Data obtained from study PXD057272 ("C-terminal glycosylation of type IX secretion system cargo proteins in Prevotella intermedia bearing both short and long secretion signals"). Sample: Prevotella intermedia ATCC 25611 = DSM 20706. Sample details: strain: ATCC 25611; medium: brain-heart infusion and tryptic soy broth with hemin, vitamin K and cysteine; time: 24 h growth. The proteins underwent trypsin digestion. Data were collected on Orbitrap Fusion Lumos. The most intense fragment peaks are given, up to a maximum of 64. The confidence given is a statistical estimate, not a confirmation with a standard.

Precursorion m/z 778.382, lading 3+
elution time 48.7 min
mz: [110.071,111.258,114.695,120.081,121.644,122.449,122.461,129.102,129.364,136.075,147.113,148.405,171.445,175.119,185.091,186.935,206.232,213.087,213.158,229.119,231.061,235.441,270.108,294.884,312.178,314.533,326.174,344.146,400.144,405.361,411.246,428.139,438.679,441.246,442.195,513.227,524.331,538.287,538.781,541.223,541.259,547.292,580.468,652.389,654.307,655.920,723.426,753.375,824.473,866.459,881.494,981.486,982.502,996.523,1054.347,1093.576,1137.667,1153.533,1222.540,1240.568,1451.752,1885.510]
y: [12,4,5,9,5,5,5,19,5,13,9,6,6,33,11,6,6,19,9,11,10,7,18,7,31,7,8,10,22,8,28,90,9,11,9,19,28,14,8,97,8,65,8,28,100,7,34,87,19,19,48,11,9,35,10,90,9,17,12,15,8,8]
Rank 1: C(pyrocam)FHILVIDDGSPDGTAQIVHR (0.70) or other (0.30)
Precursor neutral mass: 2332.124 Da
Peak annotations:
110.071	immonium H
120.081	immonium F
175.119	y1
185.091	int. SP
213.087	int. PD
213.158	int. LV
229.119	int. ID
231.061	int. DD
270.108	int. PDG
312.178	y2
344.146	int. IDD
400.144	a3
411.246	y3
428.139	b3
441.246	y8 2+
442.195	int. PDGTA
513.227	a4
524.331	y4
538.287	y10-H2O 2+
538.781	y10-NH3 2+
541.223	b4
547.292	y10 2+
652.389	y5
654.307	b5
723.426	y6
753.375	b6
824.473	y7
866.459	b7
881.494	y8
981.486	b8
996.523	y9
1093.576	y10
1153.533	b10
1240.568	b11